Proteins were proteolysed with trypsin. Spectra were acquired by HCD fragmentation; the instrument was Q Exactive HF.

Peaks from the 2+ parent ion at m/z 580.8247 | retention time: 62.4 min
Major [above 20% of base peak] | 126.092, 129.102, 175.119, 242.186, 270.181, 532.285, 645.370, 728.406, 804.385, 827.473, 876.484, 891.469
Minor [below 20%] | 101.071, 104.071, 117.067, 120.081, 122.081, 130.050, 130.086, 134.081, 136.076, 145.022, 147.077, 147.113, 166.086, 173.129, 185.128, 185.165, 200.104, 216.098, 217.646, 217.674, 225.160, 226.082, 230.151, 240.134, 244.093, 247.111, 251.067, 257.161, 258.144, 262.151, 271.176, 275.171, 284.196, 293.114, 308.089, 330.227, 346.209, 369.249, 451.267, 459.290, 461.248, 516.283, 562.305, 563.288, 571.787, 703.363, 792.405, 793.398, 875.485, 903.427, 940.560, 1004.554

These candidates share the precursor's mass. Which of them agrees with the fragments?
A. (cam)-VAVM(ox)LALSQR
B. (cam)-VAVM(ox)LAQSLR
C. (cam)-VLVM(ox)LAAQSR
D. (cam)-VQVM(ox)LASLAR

Chosen: C ((cam)-VLVM(ox)LAAQSR). The matched b and y ions number 2 for A, 2 for B, 11 for C and 3 for D.

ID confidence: high, 85%
Ions assigned:
  129.102 a(1)
  242.186 a(2)
  270.181 b(2)
  827.473 y(8)-CH4SO
  175.119 y(1)
  891.469 y(8)
  728.406 y(7)-CH4SO
  645.370 y(6)
  532.285 y(5)
  792.405 y(7)
  461.248 y(4)
  369.249 b(3)
  101.071 imm Q
  516.283 b(4)
  262.151 y(2)
  940.560 y(9)-CH4SO
  1004.554 y(9)
  216.098 int QS
  247.111 int VM(ox)
  200.104 int AQ
  185.128 int LA